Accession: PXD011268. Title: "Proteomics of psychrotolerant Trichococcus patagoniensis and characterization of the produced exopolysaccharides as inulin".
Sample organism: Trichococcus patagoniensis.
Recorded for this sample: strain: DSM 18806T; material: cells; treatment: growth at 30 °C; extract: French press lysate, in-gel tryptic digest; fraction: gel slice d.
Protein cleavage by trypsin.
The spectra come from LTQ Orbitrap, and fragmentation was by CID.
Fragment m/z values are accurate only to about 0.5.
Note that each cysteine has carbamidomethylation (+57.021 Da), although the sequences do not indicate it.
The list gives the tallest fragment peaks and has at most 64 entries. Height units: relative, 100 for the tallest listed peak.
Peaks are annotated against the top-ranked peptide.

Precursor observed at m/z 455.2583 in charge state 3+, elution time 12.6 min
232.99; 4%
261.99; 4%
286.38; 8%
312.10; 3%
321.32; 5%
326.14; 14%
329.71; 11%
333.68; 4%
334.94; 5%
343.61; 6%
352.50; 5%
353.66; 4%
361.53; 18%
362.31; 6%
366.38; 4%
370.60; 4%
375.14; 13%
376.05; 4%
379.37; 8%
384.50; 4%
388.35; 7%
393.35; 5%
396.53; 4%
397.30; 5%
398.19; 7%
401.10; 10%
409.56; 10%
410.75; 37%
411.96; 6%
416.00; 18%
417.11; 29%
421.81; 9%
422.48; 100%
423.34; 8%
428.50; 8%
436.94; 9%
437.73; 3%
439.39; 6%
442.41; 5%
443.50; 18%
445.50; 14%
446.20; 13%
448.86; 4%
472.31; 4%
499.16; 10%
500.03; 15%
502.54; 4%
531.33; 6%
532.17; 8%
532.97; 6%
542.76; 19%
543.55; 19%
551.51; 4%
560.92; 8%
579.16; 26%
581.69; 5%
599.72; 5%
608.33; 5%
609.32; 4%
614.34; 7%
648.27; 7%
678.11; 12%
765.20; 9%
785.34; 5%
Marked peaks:
y11-18^3 410.75
y4 416.00
b4 500.03
y10^2 560.92
y5 579.16
y6 678.11
y7 765.20
b7 785.34
Proposed peptides:
- DKKQVSVYPTAK (confident, 99%)
PTMs: none; Chemical formula: C61H102N16O19; Theoretical neutral mass: 1362.7507 Da; Share of listed intensity explained: 20%; Bonds covered: 6 of 11; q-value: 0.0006; Protein match: Large ribosomal subunit protein bL27 (rpmA, A0A2T5IR69); Position in protein: 83-94; Measured neutral mass: 1362.753 Da